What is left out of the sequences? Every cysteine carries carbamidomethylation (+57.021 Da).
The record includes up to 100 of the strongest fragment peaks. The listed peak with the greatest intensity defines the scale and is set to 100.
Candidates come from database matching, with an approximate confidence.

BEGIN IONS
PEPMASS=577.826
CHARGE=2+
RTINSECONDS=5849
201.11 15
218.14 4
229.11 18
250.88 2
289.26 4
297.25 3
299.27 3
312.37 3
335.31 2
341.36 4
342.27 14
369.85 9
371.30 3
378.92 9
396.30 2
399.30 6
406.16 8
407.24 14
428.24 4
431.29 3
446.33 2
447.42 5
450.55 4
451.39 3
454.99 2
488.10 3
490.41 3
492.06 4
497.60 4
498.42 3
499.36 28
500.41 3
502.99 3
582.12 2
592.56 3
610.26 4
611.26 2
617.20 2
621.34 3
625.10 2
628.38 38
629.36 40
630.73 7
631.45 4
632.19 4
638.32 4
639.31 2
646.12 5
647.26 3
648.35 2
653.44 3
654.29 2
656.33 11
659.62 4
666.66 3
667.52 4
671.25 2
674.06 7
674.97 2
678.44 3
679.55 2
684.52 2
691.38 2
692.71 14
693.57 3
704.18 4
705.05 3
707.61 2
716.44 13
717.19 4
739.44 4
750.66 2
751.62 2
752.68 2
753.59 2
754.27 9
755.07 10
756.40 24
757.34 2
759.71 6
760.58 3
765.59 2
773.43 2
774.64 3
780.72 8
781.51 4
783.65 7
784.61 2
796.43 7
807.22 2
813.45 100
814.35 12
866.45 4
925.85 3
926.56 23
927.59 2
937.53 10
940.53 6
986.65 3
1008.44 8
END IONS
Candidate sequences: {"DLLGQEPLAAK": "99%"}
Formula: C51H87N13O17
Cleavages seen: 7 of 10
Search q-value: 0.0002
Protein match: Phytoene dehydrogenase (Bd1724, Q6MMB2)
Residues: 285-295
Residues whose order the peaks leave open: D1-L2, P7-L8, A10-K11
Marked peaks: 201.11 a2 or y2-NH3 | 218.14 y2 | 229.11 b2 | 289.26 y3 | 342.27 b3 | 369.85 y7-H2O++ | 371.30 a4 | 378.92 y7++ | 399.30 b4 | 407.24 y8++ | 499.36 y5 | 500.41 y5 13C | 628.38 y6 | 638.32 b6-H2O | 656.33 b6 | 739.44 y7-NH3 | 756.40 y7 | 757.34 y7 13C | 796.43 y8-NH3 | 813.45 y8 | 814.35 y8 13C | 866.45 b8 | 926.56 y9 | 927.59 y9 13C | 937.53 b9

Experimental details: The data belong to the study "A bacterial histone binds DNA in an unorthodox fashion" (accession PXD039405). Sample conditions: organism: Bdellovibrio bacteriovorus; material: cells; extract: sucrose gradient top fraction (soluble cytosolic proteins); method: LTQ Orbitrap Velos, CID, 120 min stepped gradient. The proteins underwent trypsin digestion. Spectra were acquired by CID fragmentation. Low-resolution MS/MS; allow 0.5 m/z on fragment masses.